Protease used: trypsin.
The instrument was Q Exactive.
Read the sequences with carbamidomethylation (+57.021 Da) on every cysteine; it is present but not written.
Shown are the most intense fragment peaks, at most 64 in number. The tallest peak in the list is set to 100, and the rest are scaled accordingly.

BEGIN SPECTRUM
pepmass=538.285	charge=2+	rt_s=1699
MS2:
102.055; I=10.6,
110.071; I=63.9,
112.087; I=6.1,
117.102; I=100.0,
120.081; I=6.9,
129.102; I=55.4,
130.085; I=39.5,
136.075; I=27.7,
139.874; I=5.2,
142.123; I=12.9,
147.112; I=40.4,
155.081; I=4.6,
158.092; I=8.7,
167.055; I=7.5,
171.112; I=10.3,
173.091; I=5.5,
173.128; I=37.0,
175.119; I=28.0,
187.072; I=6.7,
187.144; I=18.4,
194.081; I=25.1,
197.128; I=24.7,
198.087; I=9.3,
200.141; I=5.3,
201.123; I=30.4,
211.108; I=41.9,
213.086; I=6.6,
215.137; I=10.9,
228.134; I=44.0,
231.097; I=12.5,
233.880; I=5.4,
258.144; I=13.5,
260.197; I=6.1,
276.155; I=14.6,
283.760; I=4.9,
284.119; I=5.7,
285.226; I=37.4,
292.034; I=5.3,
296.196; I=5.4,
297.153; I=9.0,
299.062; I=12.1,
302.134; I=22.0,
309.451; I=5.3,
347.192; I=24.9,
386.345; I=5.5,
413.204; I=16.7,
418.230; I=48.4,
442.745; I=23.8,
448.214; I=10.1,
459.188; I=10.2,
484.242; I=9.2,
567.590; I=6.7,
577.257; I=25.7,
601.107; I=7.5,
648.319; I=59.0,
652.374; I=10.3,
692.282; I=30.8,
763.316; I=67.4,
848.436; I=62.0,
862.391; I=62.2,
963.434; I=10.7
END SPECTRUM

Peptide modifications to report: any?
No modification to report.

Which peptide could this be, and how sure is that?
VQSITEAAEK, probability 99%

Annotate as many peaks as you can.
102.055: imm. E; 129.102: y1-H2O; 130.085: y1-NH3; 147.112: y1; 200.141: a2; 211.108: b2-NH3; 228.134: b2; 258.144: y2-H2O; 276.155: y2; 297.153: b3-H2O; 302.134: int. TEA; 347.192: y3; 418.230: y4; 648.319: y6; 848.436: y8
Likely interfering peptide: ITVADESGER (2+), giving 175.119: y1; 215.137: b2; 448.214: y4; 577.257: y5; 692.282: y6; 763.316: y7; 862.391: y8; 963.434: y9